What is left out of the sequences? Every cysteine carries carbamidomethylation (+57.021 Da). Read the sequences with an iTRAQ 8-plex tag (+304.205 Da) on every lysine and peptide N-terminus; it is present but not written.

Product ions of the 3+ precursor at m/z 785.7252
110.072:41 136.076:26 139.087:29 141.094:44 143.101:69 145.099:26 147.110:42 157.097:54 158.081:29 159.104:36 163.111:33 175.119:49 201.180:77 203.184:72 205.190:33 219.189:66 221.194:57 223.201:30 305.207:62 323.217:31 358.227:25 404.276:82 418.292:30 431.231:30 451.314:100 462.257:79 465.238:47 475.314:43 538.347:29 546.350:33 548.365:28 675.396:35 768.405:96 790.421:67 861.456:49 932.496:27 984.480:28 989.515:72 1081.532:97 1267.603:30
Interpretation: VAAEN(deam)AAGVGEPSEPSVFYR (prob. 0.99)
Molecular formula: C97[13C]7H159N26[15N]O35 | Mass error: -6.8 ppm | Share of listed intensity explained: 40% | Bond coverage: 13 of 19 | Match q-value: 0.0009 | Precursor neutral mass: 2354.154 Da
What each peak is: 175.119: y1 +R, 768.405: y6, 984.480: y8 +SE, 1081.532: y9 +P, 1267.603: y11 +GE, 404.276: b1 +V, 475.314: b2 +A, 546.350: b3 +A, 675.396: b4 +E, 790.421: b5 +N(deam), 861.456: b6 +A, 932.496: b7 +A, 989.515: b8 +G, 431.231: internal PSVF, 136.076: imm. Y

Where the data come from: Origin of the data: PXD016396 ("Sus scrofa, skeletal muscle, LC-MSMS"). Species: Sus scrofa domesticus. The sample: run type: fraction series; strain: Duroc x Landrace x Large White crossbred; material: longissimus dorsi skeletal muscle; multiplexed diets: control (1.31% lysine), lysine deficiency (0.83% lysine), lysine rescue, pooled reference; fraction: 8. Enzymatic digestion was performed using trypsin. MS2 spectra: HCD, acquired on Orbitrap Fusion.